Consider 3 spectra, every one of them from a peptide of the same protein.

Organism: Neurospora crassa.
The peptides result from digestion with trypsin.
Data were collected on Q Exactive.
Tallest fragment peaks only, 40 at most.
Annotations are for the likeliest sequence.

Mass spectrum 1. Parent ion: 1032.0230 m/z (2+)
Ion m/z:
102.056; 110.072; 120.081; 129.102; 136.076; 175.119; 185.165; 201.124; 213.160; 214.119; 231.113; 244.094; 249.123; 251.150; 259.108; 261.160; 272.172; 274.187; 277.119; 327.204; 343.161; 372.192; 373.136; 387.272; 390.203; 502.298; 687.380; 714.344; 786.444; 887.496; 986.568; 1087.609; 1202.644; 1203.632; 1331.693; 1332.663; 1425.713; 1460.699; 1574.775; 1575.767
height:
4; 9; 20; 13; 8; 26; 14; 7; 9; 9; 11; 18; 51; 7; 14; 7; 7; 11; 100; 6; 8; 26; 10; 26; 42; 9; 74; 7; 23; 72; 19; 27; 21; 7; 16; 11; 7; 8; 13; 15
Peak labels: 175.119 y1 | 274.187 y2 | 387.272 y3 | 502.298 y4 | 687.380 y6 | 786.444 y7 | 887.496 y8 | 986.568 y9 | 1087.609 y10 | 1202.644 y11 | 1331.693 y12 | 1460.699 y13 | 1574.775 y14 | 277.119 b2 | 390.203 b3 | 259.108 b2-H2O | 372.192 b3-H2O | 714.344 b6-H2O | 102.056 a1 | 249.123 a2 | 185.165 int. LV-CO | 201.124 int. TV | 213.160 int. LV | 214.119 int. VN | 244.094 int. NE | 261.160 int. FL | 327.204 int. LVN | 343.161 int. VNE | 373.136 int. NEE | 120.081 imm. F | 1575.767 y14 M+1
Leading candidate: EFLVNEEDTVTVGQDIVR (confidence 99%)

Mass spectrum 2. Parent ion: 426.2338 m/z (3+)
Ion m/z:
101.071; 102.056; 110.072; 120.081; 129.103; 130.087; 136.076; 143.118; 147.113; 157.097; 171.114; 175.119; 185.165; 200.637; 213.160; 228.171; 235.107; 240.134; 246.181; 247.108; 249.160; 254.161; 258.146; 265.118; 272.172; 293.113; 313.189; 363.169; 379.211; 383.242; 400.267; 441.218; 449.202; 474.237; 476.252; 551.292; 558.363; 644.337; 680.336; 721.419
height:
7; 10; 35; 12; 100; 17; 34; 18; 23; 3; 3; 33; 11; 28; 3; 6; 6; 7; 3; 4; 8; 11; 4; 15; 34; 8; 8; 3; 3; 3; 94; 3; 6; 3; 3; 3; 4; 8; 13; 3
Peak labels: 147.113 y1 | 400.267 y3 | 200.637 y3++ | 644.337 y5 | 379.211 y6++ | 228.171 b2 | 129.103 y1-H2O | 130.087 y1-NH3 | 383.242 y3-NH3 | 102.056 imm. E | 136.076 imm. Y
Leading candidate: VKEYIEDPRK (confidence 99%)

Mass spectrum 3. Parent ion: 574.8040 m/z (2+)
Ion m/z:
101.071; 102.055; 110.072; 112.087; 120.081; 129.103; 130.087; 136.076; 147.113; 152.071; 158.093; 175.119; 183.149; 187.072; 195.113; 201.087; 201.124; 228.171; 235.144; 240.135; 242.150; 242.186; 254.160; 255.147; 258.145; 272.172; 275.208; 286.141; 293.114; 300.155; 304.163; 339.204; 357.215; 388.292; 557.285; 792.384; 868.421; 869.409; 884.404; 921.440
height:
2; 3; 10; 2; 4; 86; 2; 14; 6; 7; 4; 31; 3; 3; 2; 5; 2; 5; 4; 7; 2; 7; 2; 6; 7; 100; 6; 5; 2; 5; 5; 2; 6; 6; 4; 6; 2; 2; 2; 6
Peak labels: 175.119 y1 | 272.172 y2 | 792.384 y6 | 921.440 y7 | 228.171 b2 | 357.215 b3 | 158.093 y1-NH3 | 254.160 y2-H2O | 255.147 y2-NH3 | 339.204 b3-H2O | 240.135 int. KE-H2O | 258.145 int. KE | 293.114 int. EY | 102.055 imm. E | 112.087 imm. R-NH3 | 136.076 imm. Y
Leading candidate: VKEYIEDPR (confidence 98%)

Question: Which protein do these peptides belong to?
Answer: dihydrolipoyllysine-residue succinyltransferase (NCU02438, Q7S3Y3).

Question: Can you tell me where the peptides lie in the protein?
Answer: EFLVNEEDTVTVGQDIVR (96-113), VKEYIEDPR (411-419), VKEYIEDPRK (411-420).

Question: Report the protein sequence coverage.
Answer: 28 of 423 residues covered (7%).